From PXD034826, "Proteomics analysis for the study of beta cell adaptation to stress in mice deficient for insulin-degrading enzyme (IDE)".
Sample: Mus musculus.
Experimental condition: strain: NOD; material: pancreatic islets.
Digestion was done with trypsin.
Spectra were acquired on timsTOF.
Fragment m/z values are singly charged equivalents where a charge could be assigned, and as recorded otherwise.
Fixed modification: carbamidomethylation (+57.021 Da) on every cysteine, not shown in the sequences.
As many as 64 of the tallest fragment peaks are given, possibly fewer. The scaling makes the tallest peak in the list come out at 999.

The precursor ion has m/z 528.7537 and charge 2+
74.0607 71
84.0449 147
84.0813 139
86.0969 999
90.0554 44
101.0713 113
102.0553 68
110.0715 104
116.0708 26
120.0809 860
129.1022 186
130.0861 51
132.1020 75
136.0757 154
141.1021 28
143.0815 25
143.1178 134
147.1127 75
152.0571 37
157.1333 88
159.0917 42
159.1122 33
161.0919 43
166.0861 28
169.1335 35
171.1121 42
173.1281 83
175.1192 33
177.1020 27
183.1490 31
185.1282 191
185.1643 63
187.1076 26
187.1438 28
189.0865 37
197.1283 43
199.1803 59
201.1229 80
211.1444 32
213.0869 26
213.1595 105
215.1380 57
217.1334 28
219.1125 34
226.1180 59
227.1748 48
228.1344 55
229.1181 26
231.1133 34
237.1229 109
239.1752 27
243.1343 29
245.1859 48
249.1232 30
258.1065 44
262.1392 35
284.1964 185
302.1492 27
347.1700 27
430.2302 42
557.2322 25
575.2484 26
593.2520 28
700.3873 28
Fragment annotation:
m/z 90.0554: y1
m/z 237.1229: y2
m/z 189.0865: b2
m/z 593.2520: b6
m/z 219.1125: y2-H2O
m/z 347.1700: y3-H2O
m/z 575.2484: b6-H2O
m/z 161.0919: a2
m/z 258.1065: int GEA
m/z 74.0607: Imm-T
m/z 84.0449: Imm-E-H2O
m/z 101.0713: Imm-Q
m/z 102.0553: Imm-E
m/z 120.0809: Imm-F
Proposed peptide: STGEAFVQFA
Probability: 0.50
Competing matches: something unlisted - 0.50
Precursor neutral mass: 1055.493 Da